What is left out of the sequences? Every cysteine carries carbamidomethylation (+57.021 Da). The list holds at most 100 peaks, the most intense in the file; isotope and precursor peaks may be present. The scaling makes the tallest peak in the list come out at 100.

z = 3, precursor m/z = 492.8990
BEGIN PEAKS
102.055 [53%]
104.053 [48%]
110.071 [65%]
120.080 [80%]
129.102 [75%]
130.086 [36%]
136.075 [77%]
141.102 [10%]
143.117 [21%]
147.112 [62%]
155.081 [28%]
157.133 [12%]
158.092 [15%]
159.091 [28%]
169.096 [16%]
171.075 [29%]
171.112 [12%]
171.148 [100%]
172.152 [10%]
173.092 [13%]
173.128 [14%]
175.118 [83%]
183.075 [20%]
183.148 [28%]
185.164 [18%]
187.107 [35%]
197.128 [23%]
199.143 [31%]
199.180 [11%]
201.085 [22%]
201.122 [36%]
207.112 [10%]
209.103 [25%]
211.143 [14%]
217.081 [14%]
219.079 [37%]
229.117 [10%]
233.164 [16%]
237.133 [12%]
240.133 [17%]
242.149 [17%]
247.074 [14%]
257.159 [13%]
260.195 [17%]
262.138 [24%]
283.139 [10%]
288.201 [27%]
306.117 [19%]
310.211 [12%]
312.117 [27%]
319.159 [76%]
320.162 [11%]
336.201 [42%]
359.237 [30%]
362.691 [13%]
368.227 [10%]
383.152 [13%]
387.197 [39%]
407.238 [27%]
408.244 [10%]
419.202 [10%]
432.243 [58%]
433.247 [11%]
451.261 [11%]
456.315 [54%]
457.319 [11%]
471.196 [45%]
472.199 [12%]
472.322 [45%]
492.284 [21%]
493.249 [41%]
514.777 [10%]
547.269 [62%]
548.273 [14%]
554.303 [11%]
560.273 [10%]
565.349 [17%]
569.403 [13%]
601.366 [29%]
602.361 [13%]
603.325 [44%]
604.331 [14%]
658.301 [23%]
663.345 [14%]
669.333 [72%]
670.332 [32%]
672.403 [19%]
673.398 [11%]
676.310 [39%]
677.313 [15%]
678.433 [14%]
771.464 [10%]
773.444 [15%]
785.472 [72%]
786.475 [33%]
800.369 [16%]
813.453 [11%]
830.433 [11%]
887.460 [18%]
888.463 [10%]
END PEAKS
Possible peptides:
  EAAEKESNAVEGDK 0.90
Modifications: none | Precursor mass error: +0.8 ppm | Matched intensity: 19% | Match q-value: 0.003 | Organism: Mus musculus | Observed mass: 1475.675 Da | Order taken from the database: E1-A2, A3-E6, S7-A9, V10-E11
Fragment assignments:
y3	319.159
y1-H2O	129.102
y1	147.112
y5	547.269
a1	102.055
y1-NH3	130.086
y2	262.138
b6	658.301
b2	201.085
b2-H2O	183.075
y5 iso1	548.273
b4-H2O	383.152
a2	173.092
y3 iso1	320.162
Probable co-eluting peptide: VVHAFDMEDLGDK, 3+, precursor 492.57. Ions: b2 199.143, b3 336.201, b4 407.238, y4 432.243, b5 554.303, b6 669.333, y6 676.310, b7 800.369

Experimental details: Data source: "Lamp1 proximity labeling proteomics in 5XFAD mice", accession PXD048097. In terms of species, the sample is from Mus musculus. The sample: treatment: proximity labeling with Lamp1 bait. Peptides were produced with trypsin as the protease. Mass spectrometer: Q Exactive. Fragmentation method: HCD.